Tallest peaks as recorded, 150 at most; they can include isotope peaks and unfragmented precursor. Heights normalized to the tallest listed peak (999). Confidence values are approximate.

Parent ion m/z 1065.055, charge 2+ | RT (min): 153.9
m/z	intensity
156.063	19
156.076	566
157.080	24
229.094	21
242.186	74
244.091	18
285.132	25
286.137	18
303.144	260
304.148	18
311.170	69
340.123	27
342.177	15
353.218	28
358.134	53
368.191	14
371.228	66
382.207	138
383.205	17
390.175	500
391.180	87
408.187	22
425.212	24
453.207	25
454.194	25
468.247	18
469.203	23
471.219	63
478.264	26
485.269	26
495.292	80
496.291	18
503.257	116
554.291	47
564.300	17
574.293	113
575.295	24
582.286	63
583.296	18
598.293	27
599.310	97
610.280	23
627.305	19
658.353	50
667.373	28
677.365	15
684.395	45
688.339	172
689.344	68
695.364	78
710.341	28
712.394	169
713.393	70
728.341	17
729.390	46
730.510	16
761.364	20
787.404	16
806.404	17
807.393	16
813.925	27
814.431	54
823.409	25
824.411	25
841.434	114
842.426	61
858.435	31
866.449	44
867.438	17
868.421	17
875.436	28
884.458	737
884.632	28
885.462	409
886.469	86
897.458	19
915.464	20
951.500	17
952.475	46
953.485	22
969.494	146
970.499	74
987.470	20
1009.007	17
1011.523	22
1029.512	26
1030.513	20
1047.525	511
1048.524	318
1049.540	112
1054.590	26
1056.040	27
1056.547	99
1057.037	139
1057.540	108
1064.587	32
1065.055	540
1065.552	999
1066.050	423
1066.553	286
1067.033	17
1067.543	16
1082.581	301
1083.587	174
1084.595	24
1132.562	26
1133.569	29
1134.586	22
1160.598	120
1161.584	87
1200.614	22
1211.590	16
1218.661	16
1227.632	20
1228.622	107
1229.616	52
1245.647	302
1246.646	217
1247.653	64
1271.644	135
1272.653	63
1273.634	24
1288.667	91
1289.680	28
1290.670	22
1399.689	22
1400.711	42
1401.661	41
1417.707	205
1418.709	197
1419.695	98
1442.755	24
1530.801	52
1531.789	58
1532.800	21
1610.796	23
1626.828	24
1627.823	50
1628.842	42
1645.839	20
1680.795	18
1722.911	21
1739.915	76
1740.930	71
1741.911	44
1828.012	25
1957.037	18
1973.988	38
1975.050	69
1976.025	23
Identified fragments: y1 = 156.076 | y1 M+1 = 157.080 | int. NN = 229.094 | b2 = 242.186 | int. EN = 244.091 | y2-H2O = 285.132 | y2 = 303.144 | y2 M+1 = 304.148 | int. PVN = 311.170 | int. ENN-H2O = 340.123 | int. NNI = 342.177 | b3-H2O = 353.218 | int. ENN = 358.134 | b3 = 371.228 | int. PVNA = 382.207 | y3 = 390.175 | y3 M+1 = 391.180 | b4-NH3 = 468.247 | int. ENNI = 471.219 | b4 = 485.269 | int. PVNAI = 495.292 | int. PVNAI M+1 = 496.291 | y4 = 503.257 | y5 = 574.293 | y5 M+1 = 575.295 | b5-NH3 = 582.286 | b5 = 599.310 | y6 = 688.339 | y6 M+1 = 689.344 | b6-NH3 = 695.364 | b6 = 712.394 | b6 M+1 = 713.393 | y7 = 787.404 | b14 2+ = 813.925 | b7-NH3 = 824.411 | b7 = 841.434 | y8-H2O = 866.449 | y8-NH3 = 867.438 | y8 = 884.458 | y8 M+1 = 885.462 | y8 M+2 = 886.469 | b8-H2O = 951.500 | b8-NH3 = 952.475 | b8-NH3 M+1 = 953.485 | b8 = 969.494 | b8 M+1 = 970.499 | y9-H2O = 1029.512 | y9-H2O M+1 = 1030.513 | y9 = 1047.525 | y9 M+1 = 1048.524 | a9 = 1054.590 | precursor-H2O 2+ = 1056.040 | precursor-NH3 2+ = 1056.547 | precursor 2+ = 1065.055 | precursor 2+ M+1 = 1065.552 | precursor 2+ M+2 = 1066.050 | precursor 2+ M+3 = 1066.553 | b9 = 1082.581 | b9 M+1 = 1083.587 | b9 M+2 = 1084.595 | y10 = 1160.598 | b10-H2O = 1227.632 | b10-NH3 = 1228.622 | b10-NH3 M+1 = 1229.616 | b10 = 1245.647 | b10 M+1 = 1246.646 | b10 M+2 = 1247.653 | y11-NH3 = 1271.644 | y11-NH3 M+1 = 1272.653 | y11 = 1288.667 | y11 M+1 = 1289.680 | y12-H2O = 1399.689 | y12 = 1417.707 | y12 M+1 = 1418.709 | y13 = 1530.801 | b14 = 1626.828 | y14-NH3 = 1627.823 | b15-NH3 = 1722.911 | b15 = 1739.915 | b15 M+1 = 1740.930
Peptide call: LKENNIEQIYPVNAISFH - firm
Mods: none
Chemical formula: C97H149N25O29
Bond coverage: 16 of 17
Protein match: Mitotic checkpoint protein BUB3 (BUB3, O43684)
Location: 226-243
Order not shown by the fragments: L1-K2

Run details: The biological material was derived from Homo sapiens. The sample: strain: K562; treatment: none (nuclear proteome); extract: nuclear extract, FASP digest; method: label-free, SAX fractionation; fraction: SAX pH 6. Fragmentation = HCD.